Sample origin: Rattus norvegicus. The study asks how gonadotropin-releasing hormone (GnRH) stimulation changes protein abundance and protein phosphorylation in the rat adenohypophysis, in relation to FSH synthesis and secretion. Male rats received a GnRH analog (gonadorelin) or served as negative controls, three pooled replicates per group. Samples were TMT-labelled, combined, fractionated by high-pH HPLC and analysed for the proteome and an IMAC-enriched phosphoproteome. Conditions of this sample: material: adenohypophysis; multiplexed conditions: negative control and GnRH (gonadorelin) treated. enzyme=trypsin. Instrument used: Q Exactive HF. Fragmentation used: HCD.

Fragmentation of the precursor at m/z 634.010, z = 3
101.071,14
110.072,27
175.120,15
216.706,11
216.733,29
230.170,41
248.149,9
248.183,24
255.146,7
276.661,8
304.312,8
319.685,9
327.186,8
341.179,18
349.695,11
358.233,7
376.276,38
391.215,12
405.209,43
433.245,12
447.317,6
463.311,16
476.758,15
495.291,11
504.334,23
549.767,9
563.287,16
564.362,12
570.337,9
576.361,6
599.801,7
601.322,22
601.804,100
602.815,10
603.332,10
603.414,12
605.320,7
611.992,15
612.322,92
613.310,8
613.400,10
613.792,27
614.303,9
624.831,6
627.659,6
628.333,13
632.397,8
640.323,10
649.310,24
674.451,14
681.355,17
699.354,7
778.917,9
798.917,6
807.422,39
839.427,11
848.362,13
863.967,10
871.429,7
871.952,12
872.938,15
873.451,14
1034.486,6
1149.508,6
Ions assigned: [(376.276, "y1+"), (504.334, "y2+"), (603.414, "y3+"), (674.451, "y4+"), (319.685, "b3++"), (549.767, "b7++"), (613.792, "b8++"), (649.310, "b9++"), (628.333, "parent-NH3+++"), (101.071, "imm. Q"), (110.072, "imm. H"), (230.170, "intact tag")]
Top candidate: [+229.1629]-HRDEEMAQAVQK[+229.1629]
How sure: almost certain, 99%
Next best: -
PTMs: a TMT 6/10/11-plex tag on the N-terminus and a TMT 6/10/11-plex tag on K12; Chemical formula: C74[13C]8H136N22[15N]2O25S; Calculated monoisotopic mass: 1899.0038 Da; Matched intensity: 24%; Bond coverage: 6 of 11; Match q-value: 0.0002; Measured neutral mass: 1899.008 Da